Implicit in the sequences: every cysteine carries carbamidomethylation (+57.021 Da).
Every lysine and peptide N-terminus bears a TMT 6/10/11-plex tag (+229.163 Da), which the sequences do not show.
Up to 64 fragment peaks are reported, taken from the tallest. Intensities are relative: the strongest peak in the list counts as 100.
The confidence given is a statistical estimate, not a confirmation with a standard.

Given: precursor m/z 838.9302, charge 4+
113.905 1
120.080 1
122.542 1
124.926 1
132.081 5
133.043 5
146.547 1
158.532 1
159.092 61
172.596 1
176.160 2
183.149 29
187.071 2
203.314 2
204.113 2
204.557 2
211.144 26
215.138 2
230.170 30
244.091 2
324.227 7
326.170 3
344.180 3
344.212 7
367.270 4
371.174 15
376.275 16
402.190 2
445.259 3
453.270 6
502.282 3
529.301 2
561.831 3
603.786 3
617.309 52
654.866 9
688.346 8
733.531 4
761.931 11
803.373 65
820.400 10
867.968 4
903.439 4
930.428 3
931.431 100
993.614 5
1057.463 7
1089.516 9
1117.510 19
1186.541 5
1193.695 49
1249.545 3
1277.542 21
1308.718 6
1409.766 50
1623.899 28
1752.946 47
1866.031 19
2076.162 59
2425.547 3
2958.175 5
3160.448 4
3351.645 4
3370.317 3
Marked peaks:
- y1, 376.275
- y2, 733.531
- y2++, 367.270
- y4, 993.614
- y5++, 561.831
- y6, 1193.695
- y7, 1308.718
- y7++, 654.866
- y8, 1409.766
- y9++, 761.931
- y10, 1623.899
- y11, 1752.946
- y12, 1866.031
- y14, 2076.162
- b1, 344.212
- b2, 445.259
- b3, 502.282
- b4, 617.309
- b5, 688.346
- b6, 803.373
- b7, 931.431
- b8, 1117.510
- b9, 1277.542
- y11-H2O++, 867.968
- a7, 903.439
- a8, 1089.516
- a9, 1249.545
- internal PL-CO, 183.149
- internal DA, 187.071
- internal PL, 211.144
- internal TL, 215.138
- internal DQ, 244.091
- internal PLL, 324.227
- internal LET-H2O, 326.170
- internal LET, 344.180
- internal CPL, 371.174
- internal PLLE, 453.270
- imm(C(cam)), 133.043
- imm(W), 159.092
- cleaved tag, 230.170
Plausible peptides:
  NTGDADQWCPLLETLTDAEMEKK (0.99)
Mods: only the fixed ones | Chemical formula: C136[13C]12H237N32[15N]3O48S2 | Calculated monoisotopic mass: 3351.6935 Da | Error: -0.5 ppm | Cleavages seen: 20 of 22 | Protein's organism: Homo sapiens | Order not fixed by the main ion series: P10-L11, M20-E21

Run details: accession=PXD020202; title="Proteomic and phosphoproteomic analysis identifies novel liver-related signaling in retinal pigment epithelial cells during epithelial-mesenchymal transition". This one is from Homo sapiens. The digestion used trypsin. Instrument of acquisition: Q Exactive. These are deconvoluted peaks, so an ion of higher charge, the precursor included, can appear at its 1+ m/z.